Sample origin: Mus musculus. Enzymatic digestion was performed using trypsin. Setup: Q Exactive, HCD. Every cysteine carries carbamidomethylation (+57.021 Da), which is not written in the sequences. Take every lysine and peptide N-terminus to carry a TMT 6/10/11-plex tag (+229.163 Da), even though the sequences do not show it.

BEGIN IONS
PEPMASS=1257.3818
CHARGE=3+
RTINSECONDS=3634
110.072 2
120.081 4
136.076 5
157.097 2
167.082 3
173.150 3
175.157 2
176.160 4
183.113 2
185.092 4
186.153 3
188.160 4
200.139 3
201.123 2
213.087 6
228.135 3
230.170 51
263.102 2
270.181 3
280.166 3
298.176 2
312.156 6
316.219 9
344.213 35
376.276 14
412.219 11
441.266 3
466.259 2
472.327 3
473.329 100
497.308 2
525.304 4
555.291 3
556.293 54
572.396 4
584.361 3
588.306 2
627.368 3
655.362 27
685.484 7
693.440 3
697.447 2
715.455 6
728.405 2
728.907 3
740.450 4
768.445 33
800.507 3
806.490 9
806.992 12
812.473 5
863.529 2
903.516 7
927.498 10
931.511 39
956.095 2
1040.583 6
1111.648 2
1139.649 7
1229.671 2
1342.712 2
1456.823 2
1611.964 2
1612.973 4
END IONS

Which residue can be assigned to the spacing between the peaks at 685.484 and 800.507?
Spacing 115.023 -> aspartate (D), residue mass 115.027.

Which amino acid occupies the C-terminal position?
Lysine (K).

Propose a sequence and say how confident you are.
1) NPDVLYPSLNIGSFDLAIPEKIDDLVPK, 0.99

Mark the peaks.
120.081 imm. F; 136.076 imm. Y; 157.097 int PS-CO; 167.082 int PS-H2O; 183.113 int SL-H2O; 185.092 int PS; 200.139 int LN-CO; 201.123 int SL; 213.087 int PD; 228.135 int LN; 230.170 intact tag; 263.102 int FD; 280.166 int PSL-H2O; 298.176 int PSL; 312.156 int PDV; 316.219 a1+; 344.213 b1+; 376.276 y1+; 412.219 int PSLN; 441.266 b2+; 473.329 y2+; 525.304 int PSLNI; 556.293 b3+; 572.396 y3+; 584.361 int PEK; 588.306 int PDVLY; 627.368 a4+; 655.362 b4+; 685.484 y4+; 693.440 y8++; 697.447 int IPEK; 740.450 a5+; 768.445 b5+; 800.507 y5+; 806.490 y10++; 806.992 y10++ isotope; 812.473 int PEKID; 903.516 a6+; 927.498 int PEKIDD; 931.511 b6+; 1342.712 b10+; 1611.964 y10+; 1612.973 y10+ isotope

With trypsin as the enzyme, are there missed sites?
1 left uncut: after K21.

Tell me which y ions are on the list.
y1, y2, y3, y4, y5, y8 and y10.

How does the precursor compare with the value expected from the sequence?
Taking 1257.3793 as the calculated m/z, the error equals +2.0 ppm.